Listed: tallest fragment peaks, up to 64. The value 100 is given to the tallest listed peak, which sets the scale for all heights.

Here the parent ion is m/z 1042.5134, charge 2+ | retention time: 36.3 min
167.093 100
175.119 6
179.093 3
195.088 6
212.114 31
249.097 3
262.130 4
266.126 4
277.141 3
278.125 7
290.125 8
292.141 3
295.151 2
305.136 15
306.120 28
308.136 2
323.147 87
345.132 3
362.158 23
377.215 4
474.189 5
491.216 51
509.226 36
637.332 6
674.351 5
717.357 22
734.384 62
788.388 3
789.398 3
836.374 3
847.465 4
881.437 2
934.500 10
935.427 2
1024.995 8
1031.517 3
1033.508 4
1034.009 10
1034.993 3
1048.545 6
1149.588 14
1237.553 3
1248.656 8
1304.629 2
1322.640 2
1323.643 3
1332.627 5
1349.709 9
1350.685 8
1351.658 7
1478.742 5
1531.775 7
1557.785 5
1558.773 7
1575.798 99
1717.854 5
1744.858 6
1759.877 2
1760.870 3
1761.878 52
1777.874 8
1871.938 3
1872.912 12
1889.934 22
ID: H(+57.02)QWPETVTNSIPPYTTR - 50%; alternatively (+57.02)-HQWPETVTNSIPPYTTR - 35%
The fragments leave the site open.
Measured neutral mass: 2083.012 Da
Fragment ions (first sequence): y1 = 175.12, y3 = 377.22, y5 = 637.33, y6 = 734.38, y7 = 847.47, y8 = 934.50, y9 = 1048.55, y10 = 1149.59, y11 = 1248.66, y12 = 1349.71, y13 = 1478.74, y14 = 1575.80, y15 = 1761.88, y15 2+ = 881.44, y16 = 1889.93, b2 = 323.15, b3 = 509.23, b6 = 836.37, b7 = 935.43, b10 = 1237.55, y6-NH3 = 717.36, y9-NH3 = 1031.52, y14-H2O = 1557.79, y14-NH3 = 1558.77, y15-NH3 = 1744.86, y16-H2O = 1871.94, y16-NH3 = 1872.91, b2-H2O = 305.14, b2-NH3 = 306.12, b3-H2O = 491.22, b11-H2O = 1332.63, a1 = 167.09, a2 = 295.15, prec-H2O 2+ = 1033.51, prec-NH3 2+ = 1034.01

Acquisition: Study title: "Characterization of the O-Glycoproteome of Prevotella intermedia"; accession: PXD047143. The sample was obtained from Prevotella intermedia ATCC 25611 = DSM 20706. Experimental condition: strain: ATCC 25611. Cleaved with trypsin. These spectra were measured on Orbitrap Fusion Lumos.